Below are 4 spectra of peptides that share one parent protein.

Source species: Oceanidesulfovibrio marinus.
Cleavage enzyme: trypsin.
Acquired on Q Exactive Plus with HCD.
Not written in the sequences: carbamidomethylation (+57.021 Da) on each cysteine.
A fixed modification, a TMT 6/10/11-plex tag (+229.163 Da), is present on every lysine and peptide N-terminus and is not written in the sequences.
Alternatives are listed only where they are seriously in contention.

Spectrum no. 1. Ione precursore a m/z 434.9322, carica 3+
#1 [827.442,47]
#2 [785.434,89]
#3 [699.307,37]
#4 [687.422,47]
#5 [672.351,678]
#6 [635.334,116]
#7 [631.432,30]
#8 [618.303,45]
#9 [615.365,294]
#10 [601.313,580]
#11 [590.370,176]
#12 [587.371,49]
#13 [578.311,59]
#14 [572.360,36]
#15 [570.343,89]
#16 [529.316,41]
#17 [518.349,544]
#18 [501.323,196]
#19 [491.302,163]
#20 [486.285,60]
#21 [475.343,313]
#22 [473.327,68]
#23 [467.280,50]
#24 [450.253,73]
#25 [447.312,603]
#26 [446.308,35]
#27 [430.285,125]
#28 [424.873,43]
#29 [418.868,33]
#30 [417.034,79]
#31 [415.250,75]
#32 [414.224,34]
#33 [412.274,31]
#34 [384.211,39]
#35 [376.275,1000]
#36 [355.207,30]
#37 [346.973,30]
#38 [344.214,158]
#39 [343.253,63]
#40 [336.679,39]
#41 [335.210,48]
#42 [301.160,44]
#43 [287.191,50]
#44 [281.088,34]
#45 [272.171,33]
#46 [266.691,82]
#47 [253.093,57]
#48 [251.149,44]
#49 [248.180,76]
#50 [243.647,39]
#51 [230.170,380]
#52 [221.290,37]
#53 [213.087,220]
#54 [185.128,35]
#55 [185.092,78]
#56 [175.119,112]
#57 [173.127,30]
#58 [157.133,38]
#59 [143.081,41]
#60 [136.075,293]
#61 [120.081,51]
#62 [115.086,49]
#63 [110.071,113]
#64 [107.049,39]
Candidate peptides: {"NAADALAAK": "99%"}
Matched peaks: 376.275: y1 | 447.312: y2 | 518.349: y3 | 631.432: y4 | 344.214: b1 | 415.250: b2 | 486.285: b3 | 601.313: b4 | 672.351: b5 | 785.434: b6 | 430.285: y2-NH3 | 501.323: y3-NH3 | 115.086: internal-AA-CO | 143.081: internal-AA | 157.133: internal-AL-CO | 185.128: internal-AL | 230.170: tag ion

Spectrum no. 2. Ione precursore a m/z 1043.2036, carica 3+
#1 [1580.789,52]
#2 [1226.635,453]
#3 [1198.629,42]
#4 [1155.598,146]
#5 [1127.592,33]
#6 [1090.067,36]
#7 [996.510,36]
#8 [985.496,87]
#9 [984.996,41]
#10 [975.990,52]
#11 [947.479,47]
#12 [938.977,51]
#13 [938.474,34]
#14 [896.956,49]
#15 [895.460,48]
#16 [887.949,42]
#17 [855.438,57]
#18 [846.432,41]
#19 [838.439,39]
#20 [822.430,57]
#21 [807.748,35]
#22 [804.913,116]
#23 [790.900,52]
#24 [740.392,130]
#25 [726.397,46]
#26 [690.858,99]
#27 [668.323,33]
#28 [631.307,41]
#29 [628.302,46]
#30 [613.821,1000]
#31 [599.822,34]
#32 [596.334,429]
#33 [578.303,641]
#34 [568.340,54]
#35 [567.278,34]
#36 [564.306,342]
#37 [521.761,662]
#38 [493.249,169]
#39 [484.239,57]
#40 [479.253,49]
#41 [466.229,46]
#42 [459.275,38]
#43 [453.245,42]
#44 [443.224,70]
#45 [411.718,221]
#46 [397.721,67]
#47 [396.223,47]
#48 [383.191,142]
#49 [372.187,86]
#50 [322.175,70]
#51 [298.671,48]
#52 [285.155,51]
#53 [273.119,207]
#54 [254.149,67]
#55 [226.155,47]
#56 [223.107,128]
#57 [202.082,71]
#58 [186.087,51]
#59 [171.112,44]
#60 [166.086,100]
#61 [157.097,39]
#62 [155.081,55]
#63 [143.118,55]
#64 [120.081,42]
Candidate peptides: {"TAGHPEYGLAPGVETTTGPLGQGISNAVGF": "99%"}
Matched peaks: 166.086: y1 | 223.107: y2 | 322.175: y3 | 459.275: b3 | 596.334: b4 | 298.671: b4^2 | 822.430: b6 | 411.718: b6^2 | 985.496: b7 | 493.249: b7^2 | 521.761: b8^2 | 1155.598: b9 | 578.303: b9^2 | 1226.635: b10 | 613.821: b10^2 | 690.858: b12^2 | 740.392: b13^2 | 804.913: b14^2 | 855.438: b15^2 | 984.996: b18^2 | 1090.067: b20^2 | 1198.629: y13-H2O | 484.239: b7-H2O^2 | 846.432: b15-H2O^2 | 896.956: b16-H2O^2 | 947.479: b17-H2O^2 | 975.990: b18-H2O^2 | 568.340: a4 | 143.118: internal-GL-CO | 155.081: internal-PG | 157.097: internal-GV | 171.112: internal-GL | 186.087: internal-GQ | 202.082: internal-SN | 254.149: internal-PGV | 273.119: internal-SNA | 285.155: internal-NAV | 372.187: internal-GISN | 383.191: internal-PGVE | 396.223: internal-PLGQ | 453.245: internal-PLGQG | 631.307: internal-PEYGLA | 120.081: F immonium

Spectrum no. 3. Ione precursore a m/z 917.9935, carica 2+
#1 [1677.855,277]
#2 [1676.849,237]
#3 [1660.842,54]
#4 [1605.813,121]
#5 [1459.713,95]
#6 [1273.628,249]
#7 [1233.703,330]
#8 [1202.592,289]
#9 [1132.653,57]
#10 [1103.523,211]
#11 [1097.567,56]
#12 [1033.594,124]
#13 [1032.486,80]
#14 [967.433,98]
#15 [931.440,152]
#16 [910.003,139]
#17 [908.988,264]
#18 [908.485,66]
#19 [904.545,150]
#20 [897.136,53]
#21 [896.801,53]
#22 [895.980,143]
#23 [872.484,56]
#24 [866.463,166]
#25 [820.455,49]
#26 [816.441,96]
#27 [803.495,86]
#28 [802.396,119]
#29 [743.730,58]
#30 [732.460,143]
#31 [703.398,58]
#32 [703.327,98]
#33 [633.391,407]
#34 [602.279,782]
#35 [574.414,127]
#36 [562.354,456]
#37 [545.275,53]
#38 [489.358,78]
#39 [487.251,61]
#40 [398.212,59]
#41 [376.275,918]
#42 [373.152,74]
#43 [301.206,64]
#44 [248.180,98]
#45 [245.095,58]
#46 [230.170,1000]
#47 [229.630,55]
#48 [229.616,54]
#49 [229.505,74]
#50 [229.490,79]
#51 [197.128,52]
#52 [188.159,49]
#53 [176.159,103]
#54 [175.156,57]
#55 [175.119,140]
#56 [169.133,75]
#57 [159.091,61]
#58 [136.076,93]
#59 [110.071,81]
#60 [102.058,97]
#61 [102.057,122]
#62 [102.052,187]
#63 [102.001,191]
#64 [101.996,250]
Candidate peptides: {"PCDTVETAVAWK": "99%"}
Matched peaks: 376.275: y1 | 562.354: y2 | 633.391: y3 | 732.460: y4 | 803.495: y5 | 904.545: y6 | 1033.594: y7 | 1132.653: y8 | 1233.703: y9 | 487.251: b2 | 602.279: b3 | 703.327: b4 | 802.396: b5 | 931.440: b6 | 1032.486: b7 | 1103.523: b8 | 1202.592: b9 | 1273.628: b10 | 1459.713: b11 | 908.988: precursor-H2O^2 | 159.091: W immonium | 230.170: tag ion

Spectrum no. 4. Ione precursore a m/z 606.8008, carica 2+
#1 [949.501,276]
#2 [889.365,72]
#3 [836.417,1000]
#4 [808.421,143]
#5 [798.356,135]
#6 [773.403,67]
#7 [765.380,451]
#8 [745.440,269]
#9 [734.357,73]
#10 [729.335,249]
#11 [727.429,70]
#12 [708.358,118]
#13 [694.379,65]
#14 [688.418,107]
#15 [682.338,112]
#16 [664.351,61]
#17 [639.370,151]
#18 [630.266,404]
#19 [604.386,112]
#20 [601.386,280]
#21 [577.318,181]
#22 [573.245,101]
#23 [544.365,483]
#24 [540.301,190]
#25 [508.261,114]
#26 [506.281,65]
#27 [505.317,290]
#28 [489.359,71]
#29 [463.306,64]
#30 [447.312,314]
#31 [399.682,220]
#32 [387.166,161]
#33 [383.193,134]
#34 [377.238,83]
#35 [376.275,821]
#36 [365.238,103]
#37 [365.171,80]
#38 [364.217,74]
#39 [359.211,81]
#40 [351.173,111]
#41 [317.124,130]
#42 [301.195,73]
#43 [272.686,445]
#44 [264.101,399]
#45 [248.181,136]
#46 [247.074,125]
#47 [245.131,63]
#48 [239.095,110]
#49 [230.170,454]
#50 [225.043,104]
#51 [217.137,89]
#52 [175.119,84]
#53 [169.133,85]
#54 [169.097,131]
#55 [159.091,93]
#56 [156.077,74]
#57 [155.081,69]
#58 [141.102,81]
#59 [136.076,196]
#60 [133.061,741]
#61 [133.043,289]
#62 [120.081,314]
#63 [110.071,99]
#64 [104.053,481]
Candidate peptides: {"EFAMGAIMN": "99%"}
Matched peaks: 133.061: y1 | 264.101: y2 | 359.211: b1 | 506.281: b2 | 577.318: b3 | 708.358: b4 | 765.380: b5 | 836.417: b6 | 949.501: b7 | 247.074: y2-NH3 | 808.421: a6 | 104.053: M immonium | 120.081: F immonium | 230.170: tag ion

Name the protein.
Transketolase (tkt, A0A6P1ZK50).

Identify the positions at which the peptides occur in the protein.
TAGHPEYGLAPGVETTTGPLGQGISNAVGF (100-129), EFAMGAIMN (415-423), PCDTVETAVAWK (497-508), NAADALAAK (571-579).

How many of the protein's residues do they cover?
Sequence coverage is 9% (60 of 670 residues).